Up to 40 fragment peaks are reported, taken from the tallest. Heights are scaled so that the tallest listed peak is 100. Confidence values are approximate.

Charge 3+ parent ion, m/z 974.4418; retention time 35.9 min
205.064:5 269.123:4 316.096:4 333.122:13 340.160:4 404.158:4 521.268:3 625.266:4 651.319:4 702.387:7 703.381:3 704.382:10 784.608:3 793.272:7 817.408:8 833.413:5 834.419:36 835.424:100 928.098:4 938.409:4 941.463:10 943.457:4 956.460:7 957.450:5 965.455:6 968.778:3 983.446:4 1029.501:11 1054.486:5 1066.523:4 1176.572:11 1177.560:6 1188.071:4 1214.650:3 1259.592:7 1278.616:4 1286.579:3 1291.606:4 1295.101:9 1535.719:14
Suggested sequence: M(+15.99)GQAGSTISNSHAQPFDFPDDNQNAKK
Confidence in the match: 90%
Elemental formula: C122H185N37O45S
Matched intensity: 33%
Cleavages seen: 9 of 26
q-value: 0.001
Source protein: Gap junction alpha-1 protein (Gja1, P08050)
Location: 320-346
Observed mass: 2920.304 Da
Order not fixed by the main ion series: M1-G2, G5-Q14, P15-F16, P19-D20, N22-K27
Annotated peaks:
205.064 5 b2
269.123 4 b3-64
316.096 4 b3-17
333.122 13 b3
340.160 4 b4-64
404.158 4 b4
521.268 3 ?
625.266 4 ?
651.319 4 ?
702.387 7 y6
703.381 3 ?
704.382 10 ?
784.608 3 ?
793.272 7 ?
817.408 8 y7
833.413 5 ?
834.419 36 ?
835.424 100 ?
928.098 4 ?
938.409 4 b18-17(2+)
941.463 10 ?
943.457 4 ?
956.460 7 ?
957.450 5 ?
965.455 6 ?
968.778 3 precursor-17(3+)
983.446 4 ?
1029.501 11 y9
1054.486 5 ?
1066.523 4 ?
1176.572 11 y10
1177.560 6 ?
1188.071 4 ?
1214.650 3 ?
1259.592 7 y23(2+)
1278.616 4 ?
1286.579 3 y24-17(2+)
1291.606 4 y11
1295.101 9 y24(2+)
1535.719 14 y13

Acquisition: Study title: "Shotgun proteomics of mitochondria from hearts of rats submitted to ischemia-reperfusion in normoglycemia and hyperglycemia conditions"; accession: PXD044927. Origin (species): Rattus norvegicus. Conditions of this sample: material: cardiac mitochondria; treatment: ex vivo ischemia-reperfusion; medium: hyperglycemic Krebs-Henseleit buffer. Proteins were cut into peptides with trypsin. Instrument of acquisition: Q Exactive HF.